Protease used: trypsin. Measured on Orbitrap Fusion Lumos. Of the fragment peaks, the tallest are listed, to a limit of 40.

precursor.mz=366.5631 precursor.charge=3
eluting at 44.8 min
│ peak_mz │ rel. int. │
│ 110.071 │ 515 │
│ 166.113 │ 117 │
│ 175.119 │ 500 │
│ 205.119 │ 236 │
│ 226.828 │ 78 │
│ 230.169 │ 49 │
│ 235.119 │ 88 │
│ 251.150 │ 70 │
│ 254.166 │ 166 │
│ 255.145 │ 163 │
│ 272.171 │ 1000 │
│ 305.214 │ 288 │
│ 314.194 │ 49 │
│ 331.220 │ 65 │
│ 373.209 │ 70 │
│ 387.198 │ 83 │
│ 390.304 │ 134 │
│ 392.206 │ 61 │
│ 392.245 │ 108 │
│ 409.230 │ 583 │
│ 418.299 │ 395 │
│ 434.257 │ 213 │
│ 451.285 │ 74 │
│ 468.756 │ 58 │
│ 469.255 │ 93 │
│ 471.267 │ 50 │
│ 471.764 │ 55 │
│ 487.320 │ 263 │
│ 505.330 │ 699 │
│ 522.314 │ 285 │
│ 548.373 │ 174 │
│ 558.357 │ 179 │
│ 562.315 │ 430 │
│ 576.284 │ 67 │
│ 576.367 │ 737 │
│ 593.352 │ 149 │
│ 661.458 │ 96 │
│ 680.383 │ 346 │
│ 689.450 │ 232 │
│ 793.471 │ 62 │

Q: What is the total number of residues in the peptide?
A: 7 residues.

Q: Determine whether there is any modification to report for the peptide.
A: Yes, this peptide carries a TMTpro tag on the N-terminus.

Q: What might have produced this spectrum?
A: [+304.2071]-LSALHPR
Confidence in the match: 0.99

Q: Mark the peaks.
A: H immonium at 110.071 | y1 at 175.119 | y3^2 at 205.119 | internal HP at 235.119 | internal LH at 251.150 | y2-NH3 at 255.145 | y2 at 272.171 | intact tag at 305.214 | a1 at 390.304 | y3-NH3 at 392.206 | y3 at 409.230 | b1 at 418.299 | b2-H2O at 487.320 | b2 at 505.330 | y4 at 522.314 | a3 at 548.373 | b3-H2O at 558.357 | b3 at 576.367 | y5 at 593.352 | a4 at 661.458 | y6 at 680.383 | b4 at 689.450

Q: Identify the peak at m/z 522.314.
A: The signal at m/z 522.314 corresponds to y4, namely the last 4 residues (LHPR), charge 1+.

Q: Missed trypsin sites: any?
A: Zero.

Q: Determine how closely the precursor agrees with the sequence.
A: The error is -0.3 ppm relative to the theoretical m/z of 366.5632.